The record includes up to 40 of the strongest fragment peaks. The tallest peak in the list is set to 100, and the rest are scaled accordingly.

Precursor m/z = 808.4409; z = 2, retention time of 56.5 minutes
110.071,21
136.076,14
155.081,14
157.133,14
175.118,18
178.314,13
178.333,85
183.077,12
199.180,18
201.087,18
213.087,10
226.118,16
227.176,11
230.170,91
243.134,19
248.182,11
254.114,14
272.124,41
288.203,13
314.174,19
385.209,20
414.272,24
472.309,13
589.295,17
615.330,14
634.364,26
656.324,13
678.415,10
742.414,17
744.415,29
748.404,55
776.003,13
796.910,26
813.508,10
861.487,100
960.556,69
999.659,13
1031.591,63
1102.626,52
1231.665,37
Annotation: y3 +K(tmt)EE 634.364, y4 +N 748.404, y5 +L 861.487, y6 +V 960.556, y7 +A 1031.591, y8 +A 1102.626, y9 +E 1231.665, b2 +EA 201.087, b3 +A 272.124, b4 +L 385.209, b7 +EAA 656.324, b2-H2O 183.077, b3-H2O 254.114, LE internal 243.134, ALE internal 314.174, NK(tmt) internal 472.309, intact tag 230.170
Best hit: EAALEAAVLNK(tmt)EE (99%)
Intensity explained: 60%
Backbone bonds with an ion: 9 of 12
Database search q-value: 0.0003
Precursor neutral mass: 1614.867 Da
Order not shown by the fragments: E1-A2, K11-E13

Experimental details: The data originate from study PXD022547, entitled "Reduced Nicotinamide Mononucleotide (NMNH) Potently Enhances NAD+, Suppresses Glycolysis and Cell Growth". The biological material was derived from Homo sapiens. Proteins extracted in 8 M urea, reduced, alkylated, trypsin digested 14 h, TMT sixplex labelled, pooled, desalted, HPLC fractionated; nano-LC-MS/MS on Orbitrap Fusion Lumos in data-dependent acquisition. Digest: trypsin. Fragmentation: HCD; instrument: Orbitrap Fusion Lumos.